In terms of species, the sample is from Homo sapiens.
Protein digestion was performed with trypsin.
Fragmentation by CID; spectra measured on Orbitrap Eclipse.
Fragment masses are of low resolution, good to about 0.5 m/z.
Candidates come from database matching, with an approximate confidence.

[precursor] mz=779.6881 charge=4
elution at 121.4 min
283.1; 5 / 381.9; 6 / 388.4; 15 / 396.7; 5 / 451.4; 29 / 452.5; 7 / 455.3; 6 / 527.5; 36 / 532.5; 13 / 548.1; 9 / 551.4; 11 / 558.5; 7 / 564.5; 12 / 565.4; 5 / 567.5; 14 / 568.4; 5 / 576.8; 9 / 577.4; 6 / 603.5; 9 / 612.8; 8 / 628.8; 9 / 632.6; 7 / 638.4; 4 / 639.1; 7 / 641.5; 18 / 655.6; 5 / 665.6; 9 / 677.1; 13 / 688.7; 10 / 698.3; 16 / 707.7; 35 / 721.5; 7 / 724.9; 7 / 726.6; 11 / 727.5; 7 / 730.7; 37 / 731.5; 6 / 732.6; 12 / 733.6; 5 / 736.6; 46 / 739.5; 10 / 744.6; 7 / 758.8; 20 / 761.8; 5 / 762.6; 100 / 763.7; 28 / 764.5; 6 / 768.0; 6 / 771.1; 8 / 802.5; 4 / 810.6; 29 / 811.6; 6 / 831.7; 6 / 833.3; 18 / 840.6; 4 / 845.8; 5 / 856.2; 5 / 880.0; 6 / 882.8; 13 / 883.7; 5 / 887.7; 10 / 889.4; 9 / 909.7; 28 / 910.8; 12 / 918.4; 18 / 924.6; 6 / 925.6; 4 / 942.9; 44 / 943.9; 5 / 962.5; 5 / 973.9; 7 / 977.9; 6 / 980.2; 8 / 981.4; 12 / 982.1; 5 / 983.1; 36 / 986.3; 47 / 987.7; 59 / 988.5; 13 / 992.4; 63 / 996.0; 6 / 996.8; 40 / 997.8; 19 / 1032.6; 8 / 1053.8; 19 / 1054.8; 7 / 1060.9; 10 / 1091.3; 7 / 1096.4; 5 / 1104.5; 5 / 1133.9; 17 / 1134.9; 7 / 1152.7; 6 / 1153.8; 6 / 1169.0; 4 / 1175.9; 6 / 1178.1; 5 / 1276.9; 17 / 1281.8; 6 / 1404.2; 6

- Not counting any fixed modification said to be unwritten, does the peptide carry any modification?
  Yes. Reportable: a TMTpro tag on the N-terminus, a TMTpro tag on K12 and a TMTpro tag on K20.

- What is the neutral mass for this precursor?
  3114.723 Da; that is (m/z − 1.00728) times 4.

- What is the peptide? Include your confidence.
  * [TMTpro]-MDSTANEVEAVK[TMTpro]VHSFPTLK[TMTpro] [confident, 99%]

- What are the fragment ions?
  451.4	y1 +K[TMTpro]
564.5	y2 +L
665.6	y3 +T
762.6	y4 +P
909.7	y5 +F
996.8	y6 +S
1133.9	y7 +H
567.5	y7²⁺
833.3	y9²⁺ +K[TMTpro]V
882.8	y10²⁺ +V
918.4	y11²⁺ +A
983.1	y12²⁺ +E
1032.6	y13²⁺ +V
688.7	y13³⁺
551.4	b2 +[TMTpro]-MD
638.4	b3 +S
739.5	b4 +T
810.6	b5 +A
924.6	b6 +N
1053.8	b7 +E
527.5	b7²⁺
1152.7	b8 +V
1281.8	b9 +E
677.1	b10²⁺ +A
726.6	b11²⁺ +V
942.9	b12²⁺ +K[TMTpro]
992.4	b13²⁺ +V
1060.9	b14²⁺ +H
707.7	b14³⁺
736.6	b15³⁺ +S
1276.9	b18²⁺ +FPT
744.6	y4-H2O
721.5	b4-H2O
452.5	y1 13C
565.4	y2 13C
763.7	y4 13C
811.6	b5 13C
910.8	y5 13C
925.6	b6 13C
997.8	y6 13C
1054.8	b7 13C
1134.9	y7 13C

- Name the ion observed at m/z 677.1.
  The ion observed at m/z 677.1 is b10²⁺. It represents the first 10 residues (MDSTANEVEA), charge 2+.

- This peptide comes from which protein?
  Protein disulfide-isomerase (P4HB, P07237), residues 425 to 444.

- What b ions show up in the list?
  b2, b3, b4, b5, b6, b7, b8, b9, b10, b11, b12, b13, b14, b15 and b18.